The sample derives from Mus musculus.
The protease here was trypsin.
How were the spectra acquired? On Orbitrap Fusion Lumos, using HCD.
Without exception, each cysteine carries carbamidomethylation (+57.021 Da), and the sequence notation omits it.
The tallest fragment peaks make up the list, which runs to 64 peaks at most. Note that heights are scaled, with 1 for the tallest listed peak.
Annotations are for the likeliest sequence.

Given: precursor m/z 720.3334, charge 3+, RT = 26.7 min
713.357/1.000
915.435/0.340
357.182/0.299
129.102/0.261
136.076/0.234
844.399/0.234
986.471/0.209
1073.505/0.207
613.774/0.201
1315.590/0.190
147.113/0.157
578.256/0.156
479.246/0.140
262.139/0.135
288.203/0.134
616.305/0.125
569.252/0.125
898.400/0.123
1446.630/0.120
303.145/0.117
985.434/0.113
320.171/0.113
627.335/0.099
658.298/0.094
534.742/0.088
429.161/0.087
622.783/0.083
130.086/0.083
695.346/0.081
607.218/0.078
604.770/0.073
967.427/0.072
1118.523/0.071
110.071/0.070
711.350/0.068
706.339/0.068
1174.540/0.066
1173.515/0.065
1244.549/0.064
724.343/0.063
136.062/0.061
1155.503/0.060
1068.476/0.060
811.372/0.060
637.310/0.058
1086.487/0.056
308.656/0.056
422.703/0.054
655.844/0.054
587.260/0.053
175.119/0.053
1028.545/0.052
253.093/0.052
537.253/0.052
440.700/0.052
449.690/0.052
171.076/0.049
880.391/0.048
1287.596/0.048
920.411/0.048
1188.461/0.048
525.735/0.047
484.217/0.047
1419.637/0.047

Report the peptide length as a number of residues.
21 residues long.

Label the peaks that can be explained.
147.113 y1; 479.246 y5; 616.305 y6; 308.656 y6++; 713.357 y7; 357.182 y7++; 844.399 y8; 422.703 y8++; 915.435 y9; 986.471 y10; 1073.505 y11; 537.253 y11++; 1174.540 y12; 920.411 y19++; 320.171 b2; 637.310 b5; 724.343 b6; 811.372 b7; 898.400 b8; 985.434 b9; 1086.487 b10; 1173.515 b11; 587.260 b11++; 1244.549 b12; 622.783 b12++; 1315.590 b13; 658.298 b13++; 1446.630 b14; 129.102 y1-H2O; 130.086 y1-NH3; 695.346 y7-H2O; 303.145 b2-NH3; 880.391 b8-H2O; 440.700 b8-H2O++; 967.427 b9-H2O; 484.217 b9-H2O++; 1068.476 b10-H2O; 534.742 b10-H2O++; 1155.503 b11-H2O; 578.256 b11-H2O++; 613.774 b12-H2O++; 1287.596 a13; 110.071 Imm-H; 136.076 Imm-Y

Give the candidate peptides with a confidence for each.
YRPGYSSSSTSAAMPHSSSAK [0.99]

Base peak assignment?
mz=713.357; ion=y7; description=the last 7 residues (PHSSSAK), charge 1+

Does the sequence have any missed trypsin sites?
Zero missed sites.

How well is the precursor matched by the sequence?
From the calculated m/z, 720.3323, an error of +1.6 ppm follows.